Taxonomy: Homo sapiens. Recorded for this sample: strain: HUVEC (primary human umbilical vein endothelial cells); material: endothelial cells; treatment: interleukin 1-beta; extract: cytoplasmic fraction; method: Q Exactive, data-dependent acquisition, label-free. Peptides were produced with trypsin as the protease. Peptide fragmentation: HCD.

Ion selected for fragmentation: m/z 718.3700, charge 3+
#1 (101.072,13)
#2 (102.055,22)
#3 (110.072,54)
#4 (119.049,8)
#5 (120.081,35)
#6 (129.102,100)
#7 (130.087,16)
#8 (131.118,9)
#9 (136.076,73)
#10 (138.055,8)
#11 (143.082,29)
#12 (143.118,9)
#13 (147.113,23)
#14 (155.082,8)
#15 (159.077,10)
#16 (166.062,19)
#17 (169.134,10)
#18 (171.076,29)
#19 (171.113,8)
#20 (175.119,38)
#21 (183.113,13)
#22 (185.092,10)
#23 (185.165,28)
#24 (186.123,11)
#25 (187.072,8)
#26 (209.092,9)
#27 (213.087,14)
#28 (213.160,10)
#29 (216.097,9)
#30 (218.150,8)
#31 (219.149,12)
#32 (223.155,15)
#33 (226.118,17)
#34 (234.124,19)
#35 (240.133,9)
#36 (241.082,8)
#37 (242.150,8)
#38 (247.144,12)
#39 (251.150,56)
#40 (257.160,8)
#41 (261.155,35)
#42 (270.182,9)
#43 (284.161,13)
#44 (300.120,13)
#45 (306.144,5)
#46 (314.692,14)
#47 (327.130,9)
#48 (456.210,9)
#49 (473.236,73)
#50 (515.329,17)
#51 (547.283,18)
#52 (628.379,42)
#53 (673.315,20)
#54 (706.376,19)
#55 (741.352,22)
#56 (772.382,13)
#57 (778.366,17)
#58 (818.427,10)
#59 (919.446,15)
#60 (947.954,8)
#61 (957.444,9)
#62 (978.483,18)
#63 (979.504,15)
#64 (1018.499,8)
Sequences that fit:
- LHNQKTGQEVVFVAEPDNK 0.90
Chemical formula: C94H149N27O31
Theoretical neutral mass: 2152.0913 Da
Precursor error: -1.4 ppm
Explained intensity: 42%
Protein: Dolichyl-diphosphooligosaccharide--protein glycosyltransferase subunit 2 (RPN2, P04844)
Organism: Homo sapiens
Measured neutral mass: 2152.088 Da
Order not fixed by the main ion series: L1-H2, N3-V11, A14-E15, P16-D17
Fragment assignments: 129.10: y1-H2O, 473.24: y4, 251.15: b2, 110.07: immonium H, 261.16: y2, 120.08: immonium F, 147.11: y1, 102.06: immonium E, 673.32: y6, 130.09: y1-NH3, 919.45: y8, 223.16: a2, 772.38: y7, 101.07: immonium Q, 456.21: y4-NH3, 327.13: internal PDN, 1018.50: b9-H2O